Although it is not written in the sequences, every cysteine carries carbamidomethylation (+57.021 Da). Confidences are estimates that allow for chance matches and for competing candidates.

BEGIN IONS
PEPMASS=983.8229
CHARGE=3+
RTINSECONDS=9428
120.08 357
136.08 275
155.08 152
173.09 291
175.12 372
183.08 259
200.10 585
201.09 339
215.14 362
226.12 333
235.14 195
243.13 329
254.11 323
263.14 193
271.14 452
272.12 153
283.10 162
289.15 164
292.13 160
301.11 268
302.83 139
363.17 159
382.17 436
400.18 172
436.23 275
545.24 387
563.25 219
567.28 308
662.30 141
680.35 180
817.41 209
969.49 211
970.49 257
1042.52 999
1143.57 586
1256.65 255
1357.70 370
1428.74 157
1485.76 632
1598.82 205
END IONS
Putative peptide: EAAQYVLEGNEFLGATITPQHLMFNR (almost certain, 99%)
Elemental formula: C132H201N35O40S
Mass error: -0.7 ppm
Matched intensity: 89%
Cleavages seen: 15 of 25
Organism: Proteus mirabilis
Observed mass: 2948.447 Da
Peaks accounted for:
| m/z | ion |
|---|---|
| 120.08 | Imm-F |
| 136.08 | Imm-Y |
| 173.09 | a2 |
| 175.12 | y1 |
| 183.08 | b2-H2O |
| 200.10 | internal AQ |
| 201.09 | b2 |
| 215.14 | internal TI |
| 226.12 | internal PQ |
| 235.14 | internal YV-CO |
| 243.13 | internal LE |
| 254.11 | b3-H2O |
| 263.14 | internal YV |
| 271.14 | internal AAQ |
| 272.12 | b3 |
| 283.10 | internal EGN-H2O |
| 292.13 | internal QY |
| 301.11 | internal EGN |
| 363.17 | internal AQY |
| 382.17 | b4-H2O |
| 400.18 | b4 |
| 436.23 | y3 |
| 545.24 | b5-H2O |
| 563.25 | b5 |
| 567.28 | y4 |
| 680.35 | y5 |
| 817.41 | y6 |
| 1042.52 | y8 |
| 1143.57 | y9 |
| 1256.65 | y10 |
| 1357.70 | y11 |
| 1428.74 | y12 |
| 1485.76 | y13 |

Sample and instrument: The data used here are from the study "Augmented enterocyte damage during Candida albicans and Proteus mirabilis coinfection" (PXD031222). The study covers Candida albicans and Proteus mirabilis HI4320. Conditions of this sample: strain: HI4320; medium: KBM cell culture medium; treatment: none (unconditioned medium); time: 5 h. Proteins were subjected to digestion with trypsin. Spectrometer: Q Exactive HF.